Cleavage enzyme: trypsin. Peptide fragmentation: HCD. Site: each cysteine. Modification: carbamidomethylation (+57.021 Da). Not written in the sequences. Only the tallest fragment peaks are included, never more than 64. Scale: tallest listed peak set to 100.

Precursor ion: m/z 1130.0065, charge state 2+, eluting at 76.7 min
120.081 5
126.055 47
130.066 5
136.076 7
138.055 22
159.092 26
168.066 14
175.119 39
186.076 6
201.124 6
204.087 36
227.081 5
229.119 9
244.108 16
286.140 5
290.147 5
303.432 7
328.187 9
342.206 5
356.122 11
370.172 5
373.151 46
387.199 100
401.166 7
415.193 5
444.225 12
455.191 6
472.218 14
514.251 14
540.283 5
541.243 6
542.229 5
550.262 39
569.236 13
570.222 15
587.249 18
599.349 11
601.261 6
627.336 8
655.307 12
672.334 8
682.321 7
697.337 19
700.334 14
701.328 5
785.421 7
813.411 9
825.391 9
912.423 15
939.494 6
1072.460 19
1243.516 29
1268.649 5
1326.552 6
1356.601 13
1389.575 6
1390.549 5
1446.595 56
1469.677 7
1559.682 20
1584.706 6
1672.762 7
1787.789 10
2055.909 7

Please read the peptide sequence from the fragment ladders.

The precursor ion (m/z 1130.0065, charge 2+) has a neutral mass of 2257.998 Da.

y ladder, starting at 19.018 for water plus a proton, read from the C-terminus:
y1 175.119: +156.101 = R
y2 290.147: +115.028 = D
y3 387.199: +97.052 = P
y4 550.262: +163.063 = Y
y5 697.337: +147.075 = F
y6 825.391: +128.054 = Q
y7 912.423: +87.032 = S
y8 1072.460: +160.037 = C(+57.02)
y? 1389.575: +317.115 = perhaps M + W (order unknown)
y? 1446.595: +57.020 = G
y? 1559.682: +113.087 = L/I
y? 1672.762: +113.080 = L/I
y? 1787.789: +115.027 = D
The last y ion falls 471.22 short of MH+, which corresponds to an unassigned stretch

b series | from N-terminus | start H+ (1.007):
b2 244.108: +243.101 = perhaps D + Q, or E + N, or G + W (order unknown)
b3 373.151: +129.043 = E
b4 472.218: +99.067 = V
b5 587.249: +115.031 = D
b6 700.334: +113.085 = L/I
b7 813.411: +113.077 = L/I

Partial sequence: [gap 243.101]EVDLLG[gap 317.115]CSQFYPDR. Any L could be I.

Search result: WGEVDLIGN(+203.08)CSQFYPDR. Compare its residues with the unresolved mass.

243.101 = WG (calculated 243.101)
317.115 = N(+203.08) (calculated 317.122)
Peptide mass: 2257.995 Da (calculated).

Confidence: 0.90
Fragment annotation:
120.081: immonium F
136.076: immonium Y
159.092: immonium W
175.119: y1
201.124: EV-CO internal
229.119: EV internal
244.108: b2
286.140: GEV internal
290.147: y2
328.187: VDL internal
342.206: DLI internal
370.172: y3-NH3
373.151: b3
387.199: y3
401.166: GEVD internal
444.225: a4
472.218: b4
550.262: y4
569.236: b5-H2O
587.249: b5
672.334: a6
682.321: b6-H2O
697.337: y5
700.334: b6
785.421: a7
813.411: b7
825.391: y6
912.423: y7
1072.460: y8
1389.575: y9
1446.595: y10
1559.682: y11
1672.762: y12
1787.789: y13
2055.909: y16-NH3